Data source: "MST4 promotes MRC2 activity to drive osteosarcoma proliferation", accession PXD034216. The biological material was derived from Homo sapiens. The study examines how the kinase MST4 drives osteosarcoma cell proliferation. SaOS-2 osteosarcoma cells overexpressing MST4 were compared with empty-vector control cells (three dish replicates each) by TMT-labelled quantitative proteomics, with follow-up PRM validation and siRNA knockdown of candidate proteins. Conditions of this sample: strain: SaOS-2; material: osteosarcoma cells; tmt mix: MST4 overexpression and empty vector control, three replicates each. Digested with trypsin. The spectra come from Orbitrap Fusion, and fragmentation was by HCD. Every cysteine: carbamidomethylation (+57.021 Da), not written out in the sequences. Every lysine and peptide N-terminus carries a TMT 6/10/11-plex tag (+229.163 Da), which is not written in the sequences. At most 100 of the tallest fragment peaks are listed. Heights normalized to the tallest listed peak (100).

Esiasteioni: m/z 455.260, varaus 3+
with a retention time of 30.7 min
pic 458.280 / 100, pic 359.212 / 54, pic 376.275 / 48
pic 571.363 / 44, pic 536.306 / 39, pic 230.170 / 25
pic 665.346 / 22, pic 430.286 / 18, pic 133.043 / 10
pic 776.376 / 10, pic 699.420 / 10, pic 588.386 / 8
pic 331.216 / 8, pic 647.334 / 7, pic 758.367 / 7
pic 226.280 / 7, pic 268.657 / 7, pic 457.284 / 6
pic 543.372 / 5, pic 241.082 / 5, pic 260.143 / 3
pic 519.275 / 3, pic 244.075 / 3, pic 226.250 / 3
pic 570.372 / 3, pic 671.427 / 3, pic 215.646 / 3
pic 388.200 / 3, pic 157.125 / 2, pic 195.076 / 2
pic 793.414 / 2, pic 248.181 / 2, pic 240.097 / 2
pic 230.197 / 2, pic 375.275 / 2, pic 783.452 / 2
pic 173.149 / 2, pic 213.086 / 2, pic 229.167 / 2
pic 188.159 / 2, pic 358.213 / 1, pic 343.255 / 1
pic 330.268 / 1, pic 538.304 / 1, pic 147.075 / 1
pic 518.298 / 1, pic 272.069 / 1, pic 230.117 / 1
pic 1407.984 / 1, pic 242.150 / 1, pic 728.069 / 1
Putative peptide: EVLQECK
Match confidence: very strong, 99%
Runners-up: none found
Modified residues: only the fixed ones; Elemental formula: C53[13C]8H104N12[15N]2O18S; Monoisotopic mass: 1362.7583 Da; Backbone bonds with an ion: 6 of 6; Protein match: Protein Dr1 (DR1, Q01658); Protein positions: 89-95; Residues the ladder does not order: none
Peak identities: 376.28 y1, 536.31 y2, 268.66 y2^2+, 665.35 y3, 793.41 y4, 359.21 b1, 458.28 b2, 571.36 b3, 699.42 b4, 518.30 y2-H2O, 519.28 y2-NH3, 260.14 y2-NH3^2+, 647.33 y3-H2O, 776.38 y4-NH3, 388.20 y4-H2O^2+, 331.22 a1, 430.29 a2, 543.37 a3, 671.43 a4, 242.15 int. LQ, 133.04 imm C(cam), 230.17 cleaved tag